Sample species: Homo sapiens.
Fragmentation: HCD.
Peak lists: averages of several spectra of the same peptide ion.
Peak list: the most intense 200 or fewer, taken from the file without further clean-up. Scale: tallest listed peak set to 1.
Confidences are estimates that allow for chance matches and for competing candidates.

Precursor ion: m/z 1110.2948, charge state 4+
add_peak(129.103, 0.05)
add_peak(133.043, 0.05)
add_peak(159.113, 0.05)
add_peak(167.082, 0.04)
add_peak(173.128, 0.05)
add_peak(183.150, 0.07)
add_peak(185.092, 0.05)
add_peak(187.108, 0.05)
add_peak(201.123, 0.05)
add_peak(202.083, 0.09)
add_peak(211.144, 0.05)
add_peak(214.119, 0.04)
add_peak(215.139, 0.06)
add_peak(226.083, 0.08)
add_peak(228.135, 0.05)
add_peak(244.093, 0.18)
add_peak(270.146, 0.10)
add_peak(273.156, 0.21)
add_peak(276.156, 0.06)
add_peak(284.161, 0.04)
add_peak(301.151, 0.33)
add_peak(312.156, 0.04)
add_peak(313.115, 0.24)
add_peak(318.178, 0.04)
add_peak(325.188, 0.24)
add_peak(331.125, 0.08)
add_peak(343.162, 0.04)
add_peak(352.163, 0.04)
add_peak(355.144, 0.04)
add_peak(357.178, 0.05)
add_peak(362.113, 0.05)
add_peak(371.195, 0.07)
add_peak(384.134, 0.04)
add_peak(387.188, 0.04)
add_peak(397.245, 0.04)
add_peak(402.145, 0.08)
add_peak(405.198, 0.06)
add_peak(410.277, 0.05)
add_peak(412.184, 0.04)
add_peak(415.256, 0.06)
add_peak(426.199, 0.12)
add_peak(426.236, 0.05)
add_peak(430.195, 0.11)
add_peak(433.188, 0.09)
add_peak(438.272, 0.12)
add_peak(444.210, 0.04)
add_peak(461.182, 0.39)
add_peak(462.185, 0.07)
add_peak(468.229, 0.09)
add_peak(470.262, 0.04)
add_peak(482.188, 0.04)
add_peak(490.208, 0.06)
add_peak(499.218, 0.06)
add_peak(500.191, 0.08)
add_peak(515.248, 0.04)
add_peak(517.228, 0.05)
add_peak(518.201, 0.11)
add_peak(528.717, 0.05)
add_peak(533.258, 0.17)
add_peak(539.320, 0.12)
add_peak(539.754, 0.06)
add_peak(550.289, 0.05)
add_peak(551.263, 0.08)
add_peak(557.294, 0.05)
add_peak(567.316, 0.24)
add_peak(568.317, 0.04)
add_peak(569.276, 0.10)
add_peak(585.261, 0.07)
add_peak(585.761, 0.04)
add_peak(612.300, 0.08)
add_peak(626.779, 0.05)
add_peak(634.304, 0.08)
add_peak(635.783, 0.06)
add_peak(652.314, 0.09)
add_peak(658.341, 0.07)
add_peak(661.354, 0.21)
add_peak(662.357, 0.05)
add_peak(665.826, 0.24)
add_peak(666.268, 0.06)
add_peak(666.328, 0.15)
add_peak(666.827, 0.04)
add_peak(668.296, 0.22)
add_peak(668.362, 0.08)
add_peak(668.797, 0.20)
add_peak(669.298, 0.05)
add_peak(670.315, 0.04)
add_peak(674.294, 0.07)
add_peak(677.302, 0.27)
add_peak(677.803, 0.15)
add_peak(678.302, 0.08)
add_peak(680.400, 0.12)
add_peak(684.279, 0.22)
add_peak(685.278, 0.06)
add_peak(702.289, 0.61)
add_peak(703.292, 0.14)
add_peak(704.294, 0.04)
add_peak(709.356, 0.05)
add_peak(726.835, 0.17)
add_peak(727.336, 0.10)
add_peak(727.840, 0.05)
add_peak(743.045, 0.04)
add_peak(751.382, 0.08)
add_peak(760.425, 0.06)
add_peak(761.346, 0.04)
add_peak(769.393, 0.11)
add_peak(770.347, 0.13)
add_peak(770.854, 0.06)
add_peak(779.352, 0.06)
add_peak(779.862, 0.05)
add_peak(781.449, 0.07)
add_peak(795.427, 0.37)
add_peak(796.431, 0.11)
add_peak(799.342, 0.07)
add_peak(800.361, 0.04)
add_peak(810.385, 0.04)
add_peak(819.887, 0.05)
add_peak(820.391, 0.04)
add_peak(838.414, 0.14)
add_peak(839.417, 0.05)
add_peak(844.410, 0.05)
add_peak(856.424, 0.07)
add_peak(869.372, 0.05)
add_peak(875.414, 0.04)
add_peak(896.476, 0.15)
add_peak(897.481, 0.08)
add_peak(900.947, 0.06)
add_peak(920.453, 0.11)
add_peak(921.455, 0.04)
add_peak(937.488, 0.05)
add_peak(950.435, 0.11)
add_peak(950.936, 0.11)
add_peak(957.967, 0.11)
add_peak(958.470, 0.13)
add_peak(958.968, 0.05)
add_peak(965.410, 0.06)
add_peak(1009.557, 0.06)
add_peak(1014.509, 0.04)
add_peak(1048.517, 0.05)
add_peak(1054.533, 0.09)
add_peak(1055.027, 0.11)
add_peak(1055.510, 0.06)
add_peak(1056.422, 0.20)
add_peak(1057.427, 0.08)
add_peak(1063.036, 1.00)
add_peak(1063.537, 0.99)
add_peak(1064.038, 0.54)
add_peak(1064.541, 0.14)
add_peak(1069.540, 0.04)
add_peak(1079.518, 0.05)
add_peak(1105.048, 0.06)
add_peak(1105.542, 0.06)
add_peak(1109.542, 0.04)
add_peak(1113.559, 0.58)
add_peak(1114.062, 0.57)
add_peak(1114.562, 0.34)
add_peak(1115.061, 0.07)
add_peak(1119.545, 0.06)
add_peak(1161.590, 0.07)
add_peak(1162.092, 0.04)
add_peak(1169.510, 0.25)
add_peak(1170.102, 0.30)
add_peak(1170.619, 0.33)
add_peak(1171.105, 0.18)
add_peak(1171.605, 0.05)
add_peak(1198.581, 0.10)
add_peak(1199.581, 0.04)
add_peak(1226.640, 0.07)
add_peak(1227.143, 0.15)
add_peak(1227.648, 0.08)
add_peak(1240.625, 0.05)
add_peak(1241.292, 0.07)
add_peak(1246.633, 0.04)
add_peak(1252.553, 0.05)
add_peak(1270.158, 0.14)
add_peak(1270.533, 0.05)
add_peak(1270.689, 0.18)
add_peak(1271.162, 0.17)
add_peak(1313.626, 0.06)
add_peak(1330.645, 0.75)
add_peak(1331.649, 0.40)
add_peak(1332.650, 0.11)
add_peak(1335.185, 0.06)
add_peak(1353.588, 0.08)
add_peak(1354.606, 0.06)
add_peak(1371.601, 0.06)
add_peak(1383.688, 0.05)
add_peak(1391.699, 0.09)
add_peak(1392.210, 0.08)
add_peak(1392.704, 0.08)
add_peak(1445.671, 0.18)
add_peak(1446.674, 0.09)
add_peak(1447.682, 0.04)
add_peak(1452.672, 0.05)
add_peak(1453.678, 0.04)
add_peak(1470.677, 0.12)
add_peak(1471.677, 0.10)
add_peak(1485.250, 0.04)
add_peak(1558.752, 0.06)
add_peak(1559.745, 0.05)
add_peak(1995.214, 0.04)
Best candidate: SGGVC[Carbamidomethyl]GPSPPC[Carbamidomethyl]ITTVSVNESLLTPLNLEIDPNAQC[Carbamidomethyl]VKQEEK
Confidence: high
Elemental formula: C187H309N51O67S3
Share of listed intensity explained: 71%
Bonds covered: 31 of 40
Order taken from the database: S1-G3, P7-S8, P10-C11, S16-V17, N18-E19, P31-N32, E40-K41
Marked peaks: 276.156 [y2] | 405.198 [y3] | 533.258 [y4] | 661.354 [y5] | 760.425 [y6] | 920.453 [y7] | 1048.517 [y8] | 1119.545 [y9] | 1330.645 [y11] | 665.826 [y11++] | 1445.671 [y12] | 1558.752 [y13] | 844.410 [y14++] | 900.947 [y15++] | 957.967 [y16++] | 1014.509 [y17++] | 1063.036 [y18++] | 1113.559 [y19++] | 1170.102 [y20++] | 1226.640 [y21++] | 1270.158 [y22++] | 1391.699 [y24++] | 202.083 [b3] | 301.151 [b4] | 461.182 [b5] | 518.201 [b6] | 702.289 [b8] | 799.342 [b9] | 1056.422 [b11] | 1169.510 [b12] | 1371.601 [b14] | 1470.677 [b15] | 129.103 [y1-H2O] | 387.188 [y3-H2O] | 515.248 [y4-H2O] | 1313.626 [y11-NH3] | 1105.048 [y19-NH3++] | 1161.590 [y20-NH3++] | 500.191 [b6-H2O] | 684.279 [b8-H2O] | 1252.553 [b13-H2O] | 1353.588 [b14-H2O] | 1452.672 [b15-H2O] | 273.156 [a4] | 433.188 [a5] | 490.208 [a6] | 674.294 [a8] | 159.113 [VS-CO internal] | 167.082 [PS-H2O internal] | 173.128 [TV-CO internal] | 183.150 [PL-CO internal] | 185.092 [PS internal] | 187.108 [VS internal] | 201.123 [TV internal] | 211.144 [PL internal] | 214.119 [VN internal] | 215.139 [IT internal] | 226.083 [NE-H2O internal] | 228.135 [LN internal] | 244.093 [NE internal] | 313.115 [NES-H2O internal] | 325.188 [PLN internal] | 331.125 [NES internal] | 343.162 [VNE internal] | 355.144 [PPC[Carbamidomethyl] internal] | 357.178 [NLE internal] | 402.145 [C[Carbamidomethyl]GPS internal] | 415.256 [ITTV internal] | 426.236 [TPLN internal] | 430.195 [SVNE internal] | 438.272 [PLNL internal] | 444.210 [NESL internal] | 468.229 [PPC[Carbamidomethyl]I internal] | 470.262 [LNLE internal] | 567.316 [PLNLE internal] | 569.276 [PPC[Carbamidomethyl]IT internal] | 652.314 [PSPPC[Carbamidomethyl]I internal] | 670.315 [PPC[Carbamidomethyl]ITT internal] | 680.400 [PLNLEI internal] | 133.043 [imm(C(cam))] | 462.185 [b5 isotope] | 568.317 [PLNLE internal isotope] | 662.357 [y5 isotope] | 666.328 [y11++ isotope] | 666.827 [y11++ 2nd isotope] | 685.278 [b8-H2O isotope] | 703.292 [b8 isotope] | 704.294 [b8 2nd isotope] | 921.455 [y7 isotope] | 958.470 [y16++ isotope] | 958.968 [y16++ 2nd isotope] | 1057.427 [b11 isotope] | 1063.537 [y18++ isotope] | 1064.038 [y18++ 2nd isotope] | 1064.541 [y18++ 3rd isotope] | 1105.542 [y19-NH3++ isotope] | 1114.062 [y19++ isotope] | 1114.562 [y19++ 2nd isotope] | 1115.061 [y19++ 3rd isotope] | 1162.092 [y20-NH3++ isotope] | 1170.619 [y20++ isotope] | 1171.105 [y20++ 2nd isotope] | 1171.605 [y20++ 3rd isotope] | 1227.143 [y21++ isotope] | 1227.648 [y21++ 2nd isotope] | 1331.649 [y11 isotope] | 1332.650 [y11 2nd isotope] | 1354.606 [b14-H2O isotope] | 1392.210 [y24++ isotope] | 1392.704 [y24++ 2nd isotope] | 1446.674 [y12 isotope] | 1447.682 [y12 2nd isotope] | 1453.678 [b15-H2O isotope] | 1471.677 [b15 isotope] | 1559.745 [y13 isotope]